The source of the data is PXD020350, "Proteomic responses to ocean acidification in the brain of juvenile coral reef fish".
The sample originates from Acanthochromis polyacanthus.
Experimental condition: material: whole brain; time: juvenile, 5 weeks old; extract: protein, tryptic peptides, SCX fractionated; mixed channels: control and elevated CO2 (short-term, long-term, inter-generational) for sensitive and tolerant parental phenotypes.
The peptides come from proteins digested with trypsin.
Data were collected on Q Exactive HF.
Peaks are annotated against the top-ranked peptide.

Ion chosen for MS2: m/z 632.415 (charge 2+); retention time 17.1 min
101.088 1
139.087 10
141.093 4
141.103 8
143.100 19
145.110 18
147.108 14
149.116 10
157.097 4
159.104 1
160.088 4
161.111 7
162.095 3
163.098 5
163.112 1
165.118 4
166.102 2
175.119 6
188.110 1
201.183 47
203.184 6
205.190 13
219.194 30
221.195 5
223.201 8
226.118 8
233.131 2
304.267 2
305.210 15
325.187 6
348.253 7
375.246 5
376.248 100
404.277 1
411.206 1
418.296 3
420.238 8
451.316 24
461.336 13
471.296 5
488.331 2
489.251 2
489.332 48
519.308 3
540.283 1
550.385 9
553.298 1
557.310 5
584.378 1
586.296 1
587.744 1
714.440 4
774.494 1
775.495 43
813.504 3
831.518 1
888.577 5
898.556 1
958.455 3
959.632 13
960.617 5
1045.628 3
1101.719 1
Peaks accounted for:
y1 +K(itraq8): 451.316
y2 +V: 550.385
y5 +PGA: 775.495
y6 +L: 888.577
b1 +(itraq8)-A: 376.248
b2 +L: 489.332
b5 +PGA: 714.440
b6 +V: 813.504
a1: 348.253
a2: 461.336
int. PGA: 226.118
int. PGAV: 325.187
whole tag: 305.210
Potential peptides:
1) (itraq8)-ALPGAVK(itraq8) (confidence 80%)